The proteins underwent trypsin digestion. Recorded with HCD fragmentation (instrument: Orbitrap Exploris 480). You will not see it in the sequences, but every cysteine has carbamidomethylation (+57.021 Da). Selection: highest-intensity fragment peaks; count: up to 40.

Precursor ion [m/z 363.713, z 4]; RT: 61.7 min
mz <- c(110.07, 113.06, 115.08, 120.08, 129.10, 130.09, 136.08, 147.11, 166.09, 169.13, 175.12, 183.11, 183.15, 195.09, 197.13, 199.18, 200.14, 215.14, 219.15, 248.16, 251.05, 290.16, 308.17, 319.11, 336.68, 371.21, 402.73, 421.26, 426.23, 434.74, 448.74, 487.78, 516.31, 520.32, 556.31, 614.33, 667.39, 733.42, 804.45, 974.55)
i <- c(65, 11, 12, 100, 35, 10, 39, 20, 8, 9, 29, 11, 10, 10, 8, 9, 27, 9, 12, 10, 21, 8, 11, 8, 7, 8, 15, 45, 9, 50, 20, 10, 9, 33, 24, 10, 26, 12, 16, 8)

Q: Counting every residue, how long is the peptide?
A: Length: 12 residues.

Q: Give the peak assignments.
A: 175.12 (y1 +R), 421.26 (y3 +FV), 520.32 (y4 +V), 667.39 (y5 +F), 804.45 (y6 +H), 402.73 (y6++), 974.55 (y8 +GI), 487.78 (y8++), 556.31 (y9++ +H), 371.21 (y9+++), 200.14 (a2), 195.09 (internal-HG), 308.17 (internal-IHG), 110.07 (Imm-H), 120.08 (Imm-F)

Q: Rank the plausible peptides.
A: LNIHGIHFVFVR - secure

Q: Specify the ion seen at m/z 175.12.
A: It is y1 at m/z 175.12: the last residue (R), charge 1+.